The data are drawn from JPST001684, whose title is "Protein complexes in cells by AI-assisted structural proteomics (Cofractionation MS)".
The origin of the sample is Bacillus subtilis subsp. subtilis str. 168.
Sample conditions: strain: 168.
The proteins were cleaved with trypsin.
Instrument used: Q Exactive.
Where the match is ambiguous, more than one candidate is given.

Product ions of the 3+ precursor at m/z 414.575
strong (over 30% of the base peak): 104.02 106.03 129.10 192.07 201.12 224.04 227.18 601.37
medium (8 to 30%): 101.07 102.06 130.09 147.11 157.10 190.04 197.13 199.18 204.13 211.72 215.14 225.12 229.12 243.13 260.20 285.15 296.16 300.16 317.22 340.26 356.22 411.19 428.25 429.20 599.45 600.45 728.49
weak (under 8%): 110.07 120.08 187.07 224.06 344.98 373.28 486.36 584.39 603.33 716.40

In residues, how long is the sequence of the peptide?
Number of residues: 12.

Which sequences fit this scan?
EIADIVGVQLGK, confident, 99%

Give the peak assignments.
101.07: imm(Q), 102.06: a1, 129.10: y1-18, 130.09: y1-17, 147.11: y1, 204.13: y2, 215.14: a2, 225.12: b2-18, 243.13: b2, 285.15: internal-GVQ, 296.16: b3-18, 300.16: internal-IAD, 317.22: y3, 411.19: b4-18, 428.25: y4-17, 429.20: b4, 601.37: y6

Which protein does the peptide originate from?
Ribose-phosphate pyrophosphokinase (prs, P14193), residues 24 to 35.

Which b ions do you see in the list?
b2 and b4.

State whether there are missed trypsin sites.
None.